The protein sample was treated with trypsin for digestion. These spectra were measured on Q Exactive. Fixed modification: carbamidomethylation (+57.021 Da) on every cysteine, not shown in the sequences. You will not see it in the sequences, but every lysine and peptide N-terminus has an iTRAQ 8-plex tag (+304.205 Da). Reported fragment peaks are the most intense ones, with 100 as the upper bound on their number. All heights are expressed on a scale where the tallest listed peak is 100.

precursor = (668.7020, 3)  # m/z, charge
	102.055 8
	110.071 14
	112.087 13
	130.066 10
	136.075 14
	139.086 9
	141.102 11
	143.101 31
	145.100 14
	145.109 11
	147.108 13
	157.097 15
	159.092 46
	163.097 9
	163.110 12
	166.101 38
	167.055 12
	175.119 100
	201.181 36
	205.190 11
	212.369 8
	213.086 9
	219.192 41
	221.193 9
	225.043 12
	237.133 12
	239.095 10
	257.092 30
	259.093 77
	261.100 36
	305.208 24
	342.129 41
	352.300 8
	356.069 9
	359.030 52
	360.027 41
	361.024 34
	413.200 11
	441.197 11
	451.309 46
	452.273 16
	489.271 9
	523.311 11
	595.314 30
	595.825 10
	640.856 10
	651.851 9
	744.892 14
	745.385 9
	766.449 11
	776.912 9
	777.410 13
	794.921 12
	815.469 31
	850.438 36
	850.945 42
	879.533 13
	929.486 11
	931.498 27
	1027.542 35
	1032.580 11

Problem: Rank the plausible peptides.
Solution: FANSPRPDLWVLER
Probability: 99%
Could also be: -

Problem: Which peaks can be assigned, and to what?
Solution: {"imm E": 102.055, "imm R-NH3": 112.087, "imm W": 159.092, "y1": 175.119, "intact tag": 305.208, "b1": 452.273, "b6^2+": 489.271, "b2": 523.311, "b8^2+": 595.314, "y10^2+": 640.856, "b9^2+": 651.851, "b10^2+": 744.892, "y13^2+": 776.912, "y13^2+ M+1": 777.410, "y6": 815.469, "y8": 1027.542}

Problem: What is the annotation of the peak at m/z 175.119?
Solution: The signal at m/z 175.119 corresponds to y1, namely the last residue (R), charge 1+.